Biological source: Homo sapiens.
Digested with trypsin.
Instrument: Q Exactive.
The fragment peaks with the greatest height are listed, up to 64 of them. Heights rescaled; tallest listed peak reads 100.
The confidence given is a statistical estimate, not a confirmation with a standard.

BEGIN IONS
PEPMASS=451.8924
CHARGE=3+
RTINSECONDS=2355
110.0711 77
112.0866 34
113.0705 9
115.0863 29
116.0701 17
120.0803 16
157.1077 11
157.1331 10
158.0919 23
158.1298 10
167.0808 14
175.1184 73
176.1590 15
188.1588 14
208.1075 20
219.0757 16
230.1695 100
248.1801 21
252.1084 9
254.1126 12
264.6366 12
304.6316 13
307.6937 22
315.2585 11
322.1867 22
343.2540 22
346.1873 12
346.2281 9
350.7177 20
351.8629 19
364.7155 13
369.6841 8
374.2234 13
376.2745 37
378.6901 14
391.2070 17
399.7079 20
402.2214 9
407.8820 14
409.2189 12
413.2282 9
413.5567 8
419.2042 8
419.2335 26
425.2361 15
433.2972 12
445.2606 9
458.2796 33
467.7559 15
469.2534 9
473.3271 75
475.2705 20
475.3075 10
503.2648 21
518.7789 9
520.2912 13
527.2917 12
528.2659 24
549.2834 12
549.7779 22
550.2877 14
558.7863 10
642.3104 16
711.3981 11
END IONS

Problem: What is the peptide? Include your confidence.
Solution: (+229.16)-LDRNHS(+79.97)FR [0.99]

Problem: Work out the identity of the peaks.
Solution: {"imm H": 110.0711, "imm R-NH3": 112.0866, "imm F": 120.0803, "y1-H2O": 157.1077, "y1-NH3": 158.0919, "y1": 175.1184, "tag ion": 230.1695, "y4-H3PO4 2+": 264.6366, "b3 2+": 307.6937, "a1": 315.2585, "y2": 322.1867, "b1": 343.2540, "b4 2+": 364.7155, "y3-H3PO4": 391.2070, "y6-H3PO4 2+": 399.7079, "prec-H3PO4 3+": 419.2335, "b2": 458.2796, "b6-H3PO4 2+": 467.7559, "y4-H3PO4": 528.2659, "y5-H3PO4": 642.3104, "b4-NH3": 711.3981}

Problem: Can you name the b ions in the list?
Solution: b1, b2, b3 and b4.

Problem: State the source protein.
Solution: Disabled homolog 2-interacting protein (DAB2IP, Q5VWQ8), residues 96 to 103.

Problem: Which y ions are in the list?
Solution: y1 and y2.

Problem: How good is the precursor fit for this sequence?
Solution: The calculated m/z equals 451.8924; accordingly, the error equals 0.0 ppm.